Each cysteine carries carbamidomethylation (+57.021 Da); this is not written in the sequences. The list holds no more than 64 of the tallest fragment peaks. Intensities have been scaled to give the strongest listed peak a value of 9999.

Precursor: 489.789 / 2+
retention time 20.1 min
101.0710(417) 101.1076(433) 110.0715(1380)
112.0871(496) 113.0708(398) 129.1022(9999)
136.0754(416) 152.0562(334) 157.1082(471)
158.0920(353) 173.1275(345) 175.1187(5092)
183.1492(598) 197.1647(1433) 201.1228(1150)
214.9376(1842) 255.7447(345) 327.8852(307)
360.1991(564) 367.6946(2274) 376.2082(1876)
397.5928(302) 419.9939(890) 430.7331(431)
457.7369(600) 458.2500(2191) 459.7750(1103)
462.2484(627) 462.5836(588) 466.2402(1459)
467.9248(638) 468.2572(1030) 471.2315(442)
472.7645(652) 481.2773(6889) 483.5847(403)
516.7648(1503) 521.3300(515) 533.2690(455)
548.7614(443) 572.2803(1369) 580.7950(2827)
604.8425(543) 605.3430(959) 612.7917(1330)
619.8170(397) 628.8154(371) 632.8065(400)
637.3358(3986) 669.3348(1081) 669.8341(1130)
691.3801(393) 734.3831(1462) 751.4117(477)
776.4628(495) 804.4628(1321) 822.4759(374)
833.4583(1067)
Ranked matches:
1. KVHRPWR: 0.70
Measured neutral mass: 977.563 Da
What each peak is: 101.1076 = a1 | 110.0715 = Imm-H | 112.0871 = Imm-R-NH3 | 157.1082 = y1-H2O | 158.0920 = y1-NH3 | 175.1187 = y1 | 367.6946 = y5-NH3²⁺ | 376.2082 = y5²⁺ | 458.2500 = y3 | 481.2773 = parent-NH3²⁺ | 521.3300 = b4 | 734.3831 = y5-NH3 | 751.4117 = y5 | 776.4628 = a6 | 804.4628 = b6 | 833.4583 = y6-NH3

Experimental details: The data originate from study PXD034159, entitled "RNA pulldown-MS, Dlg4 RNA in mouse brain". The sample analysed here came from Mus musculus. Recorded for this sample: material: brain lysate; extract: RNA pulldown eluate (biotin elution). Digested with trypsin. For these measurements the instrument was Q Exactive HF.